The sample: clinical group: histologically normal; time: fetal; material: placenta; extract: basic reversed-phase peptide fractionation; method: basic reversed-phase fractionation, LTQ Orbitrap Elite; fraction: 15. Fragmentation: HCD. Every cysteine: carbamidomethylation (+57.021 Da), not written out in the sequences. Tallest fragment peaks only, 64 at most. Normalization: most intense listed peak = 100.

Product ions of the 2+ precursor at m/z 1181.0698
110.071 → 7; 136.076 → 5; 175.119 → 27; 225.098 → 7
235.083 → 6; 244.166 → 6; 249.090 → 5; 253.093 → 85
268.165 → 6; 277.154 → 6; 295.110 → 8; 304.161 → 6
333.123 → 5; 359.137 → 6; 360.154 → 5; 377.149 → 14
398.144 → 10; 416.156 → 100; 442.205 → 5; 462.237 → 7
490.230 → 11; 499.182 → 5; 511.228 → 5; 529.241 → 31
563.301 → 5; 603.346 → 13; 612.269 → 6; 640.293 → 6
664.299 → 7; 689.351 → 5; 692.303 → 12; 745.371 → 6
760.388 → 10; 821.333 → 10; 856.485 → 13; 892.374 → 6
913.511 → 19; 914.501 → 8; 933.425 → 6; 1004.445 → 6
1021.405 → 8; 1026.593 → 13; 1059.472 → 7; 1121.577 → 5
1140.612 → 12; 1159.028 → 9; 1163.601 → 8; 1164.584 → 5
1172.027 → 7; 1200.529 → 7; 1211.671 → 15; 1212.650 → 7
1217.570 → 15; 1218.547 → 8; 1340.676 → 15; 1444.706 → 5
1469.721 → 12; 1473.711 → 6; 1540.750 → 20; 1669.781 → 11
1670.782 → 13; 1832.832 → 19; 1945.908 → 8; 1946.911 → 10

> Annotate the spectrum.
- 175.119: y1
- 304.161: y2
- 603.346: y5
- 856.485: y8
- 913.511: y9
- 1026.593: y10
- 1211.671: y12
- 253.093: b2
- 416.156: b3
- 529.241: b4
- 692.303: b5
- 892.374: b7
- 235.083: b2-H2O
- 398.144: b3-H2O
- 511.228: b4-H2O
- 225.098: a2
- 268.165: internal LGP
- 277.154: internal YL
- 110.071: imm H
- 136.076: imm Y

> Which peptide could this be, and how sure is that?
DHYLYEAEEANLGPGVSIVER (prob. 99%)

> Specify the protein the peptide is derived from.
Laminin subunit beta-1 (LAMB1, P07942), residues 553 to 573.

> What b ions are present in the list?
b2, b3, b4, b5 and b7.

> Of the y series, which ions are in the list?
y1, y2, y5, y8, y9, y10 and y12.

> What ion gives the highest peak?
m/z 416.156 = b3; the first 3 residues (DHY), charge 1+.